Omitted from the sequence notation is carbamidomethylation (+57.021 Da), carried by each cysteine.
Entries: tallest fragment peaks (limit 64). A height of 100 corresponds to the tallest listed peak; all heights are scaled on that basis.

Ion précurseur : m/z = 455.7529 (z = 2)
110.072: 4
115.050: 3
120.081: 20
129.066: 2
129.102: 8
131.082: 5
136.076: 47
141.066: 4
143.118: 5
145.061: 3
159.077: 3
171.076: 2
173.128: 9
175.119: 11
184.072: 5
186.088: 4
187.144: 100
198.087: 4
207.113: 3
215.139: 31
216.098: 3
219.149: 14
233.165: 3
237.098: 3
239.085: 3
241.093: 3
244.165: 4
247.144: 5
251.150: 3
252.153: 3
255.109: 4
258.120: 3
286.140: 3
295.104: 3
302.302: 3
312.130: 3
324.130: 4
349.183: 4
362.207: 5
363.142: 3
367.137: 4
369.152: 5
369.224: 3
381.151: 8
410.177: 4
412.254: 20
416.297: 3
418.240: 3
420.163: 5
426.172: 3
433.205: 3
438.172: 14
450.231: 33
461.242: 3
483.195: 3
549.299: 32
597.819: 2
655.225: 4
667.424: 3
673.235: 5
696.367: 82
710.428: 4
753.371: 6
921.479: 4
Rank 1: TLFVTSSR
Assignment confidence: 0.99
PTMs: none
Calculated mass: 909.4920 Da
Bonds covered: 5 of 7
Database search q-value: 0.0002
Organism: Phaffia rhodozyma
Precursor neutral mass: 909.491 Da
Stretches of unproven order: T1-L2
Fragment ions: {"a2": 187.14, "y6": 696.37, "y4": 450.23, "y5": 549.30, "b2": 215.14, "imm F": 120.08, "int(FV-CO)": 219.15, "y1": 175.12, "int(FV)": 247.14, "b3": 362.21, "y3": 349.18, "y4-NH3": 433.21}

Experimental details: Sample species: Phaffia rhodozyma. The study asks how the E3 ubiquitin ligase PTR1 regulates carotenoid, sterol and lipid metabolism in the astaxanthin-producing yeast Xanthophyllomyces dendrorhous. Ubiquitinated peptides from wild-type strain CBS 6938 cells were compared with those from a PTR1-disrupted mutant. The protease used was trypsin. MS2 spectra: HCD, acquired on Q Exactive HF-X.